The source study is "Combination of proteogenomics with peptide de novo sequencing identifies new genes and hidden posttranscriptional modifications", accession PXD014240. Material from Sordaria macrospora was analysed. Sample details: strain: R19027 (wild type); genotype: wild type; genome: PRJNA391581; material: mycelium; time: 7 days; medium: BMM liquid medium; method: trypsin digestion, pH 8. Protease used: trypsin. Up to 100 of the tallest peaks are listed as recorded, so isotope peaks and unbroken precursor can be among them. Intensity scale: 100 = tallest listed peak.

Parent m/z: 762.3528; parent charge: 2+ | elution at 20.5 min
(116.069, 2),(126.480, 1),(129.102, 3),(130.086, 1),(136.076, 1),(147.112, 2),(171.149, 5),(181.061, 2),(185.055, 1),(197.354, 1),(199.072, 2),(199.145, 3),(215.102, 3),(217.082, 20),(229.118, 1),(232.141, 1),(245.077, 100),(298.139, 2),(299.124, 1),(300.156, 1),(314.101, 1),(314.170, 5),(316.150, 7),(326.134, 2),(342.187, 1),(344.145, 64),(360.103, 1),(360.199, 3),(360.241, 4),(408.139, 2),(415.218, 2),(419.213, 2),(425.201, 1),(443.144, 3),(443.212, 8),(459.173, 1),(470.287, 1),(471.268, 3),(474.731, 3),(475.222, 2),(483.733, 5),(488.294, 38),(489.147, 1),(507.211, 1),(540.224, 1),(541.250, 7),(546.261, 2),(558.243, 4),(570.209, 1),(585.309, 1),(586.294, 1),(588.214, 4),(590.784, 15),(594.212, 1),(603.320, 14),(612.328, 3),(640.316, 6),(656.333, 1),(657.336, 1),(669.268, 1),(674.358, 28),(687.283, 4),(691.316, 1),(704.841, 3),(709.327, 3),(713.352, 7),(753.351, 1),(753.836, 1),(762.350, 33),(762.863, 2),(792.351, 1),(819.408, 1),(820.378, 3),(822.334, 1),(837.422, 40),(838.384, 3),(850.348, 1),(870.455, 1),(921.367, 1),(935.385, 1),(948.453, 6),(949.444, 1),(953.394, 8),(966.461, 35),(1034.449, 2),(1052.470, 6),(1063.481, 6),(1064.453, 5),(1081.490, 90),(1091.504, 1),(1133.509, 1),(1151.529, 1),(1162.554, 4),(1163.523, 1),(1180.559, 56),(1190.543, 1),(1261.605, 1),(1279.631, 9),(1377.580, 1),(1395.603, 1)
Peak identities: 147.11 (y1); 488.29 (y4); 603.32 (y5); 674.36 (y6); 837.42 (y7); 419.21 (y7++); 966.46 (y8); 483.73 (y8++); 1081.49 (y9); 541.25 (y9++); 1180.56 (y10); 590.78 (y10++); 1279.63 (y11); 640.32 (y11++); 704.84 (y12++); 245.08 (b2); 344.15 (b3); 443.21 (b4); 558.24 (b5); 687.28 (b6); 850.35 (b7); 1377.58 (b12); 129.10 (y1-H2O); 130.09 (y1-NH3); 470.29 (y4-H2O); 471.27 (y4-NH3); 585.31 (y5-H2O); 586.29 (y5-NH3); 819.41 (y7-H2O); 948.45 (y8-H2O); 949.44 (y8-NH3); 474.73 (y8-H2O++); 475.22 (y8-NH3++); 1063.48 (y9-H2O); 1064.45 (y9-NH3); 1162.55 (y10-H2O); 1163.52 (y10-NH3); 1261.61 (y11-H2O); 326.13 (b3-H2O); 425.20 (b4-H2O); 540.22 (b5-H2O); 669.27 (b6-H2O); 217.08 (a2); 316.15 (a3); 415.22 (a4); 753.35 (prec-H2O++); 753.84 (prec-NH3++); 762.35 (prec++); 171.15 (internal-VV-CO); 199.15 (internal-VV); 215.10 (internal-VD); 229.12 (internal-EV); 314.17 (internal-VVD); 342.19 (internal-QGR); 408.14 (internal-DEY); 507.21 (internal-VDEY); 136.08 (imm. Y)
Interpretation: DEVVDEYADQGRK
Match confidence: high
PTMs: none
Calculated mass: 1522.6900 Da
Share of listed intensity explained: 89%
Backbone bonds with an ion: 10 of 12
Source protein: amidase (SMACR_01628, A0A8S8ZWM5)
Residues: 290-302
Taxon: Sordaria macrospora